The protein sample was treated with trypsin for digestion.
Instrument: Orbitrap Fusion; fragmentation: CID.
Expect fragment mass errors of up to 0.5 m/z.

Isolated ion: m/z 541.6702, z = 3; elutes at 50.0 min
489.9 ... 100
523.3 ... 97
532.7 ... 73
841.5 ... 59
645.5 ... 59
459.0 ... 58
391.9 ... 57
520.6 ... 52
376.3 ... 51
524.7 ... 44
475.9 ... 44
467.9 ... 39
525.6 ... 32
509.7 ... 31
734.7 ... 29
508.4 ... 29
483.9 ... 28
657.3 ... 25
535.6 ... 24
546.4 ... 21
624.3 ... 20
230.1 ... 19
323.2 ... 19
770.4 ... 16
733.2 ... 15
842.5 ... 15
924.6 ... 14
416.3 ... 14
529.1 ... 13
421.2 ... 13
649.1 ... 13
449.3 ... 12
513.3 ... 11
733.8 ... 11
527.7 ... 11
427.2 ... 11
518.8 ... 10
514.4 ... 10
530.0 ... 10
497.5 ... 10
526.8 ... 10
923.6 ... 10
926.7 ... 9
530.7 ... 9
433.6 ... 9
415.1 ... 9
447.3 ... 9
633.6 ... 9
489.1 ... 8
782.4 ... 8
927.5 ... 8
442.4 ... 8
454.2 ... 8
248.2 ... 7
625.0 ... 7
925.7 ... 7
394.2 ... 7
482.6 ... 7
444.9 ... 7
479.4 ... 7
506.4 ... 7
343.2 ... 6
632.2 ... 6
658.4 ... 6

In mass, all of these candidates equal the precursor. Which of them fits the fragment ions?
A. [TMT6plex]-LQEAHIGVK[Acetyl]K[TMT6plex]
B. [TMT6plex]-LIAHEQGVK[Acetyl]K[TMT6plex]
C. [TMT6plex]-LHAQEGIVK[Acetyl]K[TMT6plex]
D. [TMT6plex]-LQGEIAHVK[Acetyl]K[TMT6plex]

[TMT6plex]-LQGEIAHVK[Acetyl]K[TMT6plex], labeled D. Matched ions (b and y): 7 for A, 8 for B, 8 for C and 14 for D.

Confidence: almost certain, 99%
Fragment ions:
b7²⁺: 489.9
b6: 841.5
y3: 645.5
y4²⁺: 391.9
y1: 376.3
y6²⁺: 483.9
b4: 657.3
y2: 546.4
b9²⁺: 624.3
y6³⁺ or y3²⁺: 323.2
b5: 770.4
b6 isotope: 842.5
b6²⁺: 421.2
y5²⁺: 427.2
y4: 782.4
b1: 343.2
b4 isotope: 658.4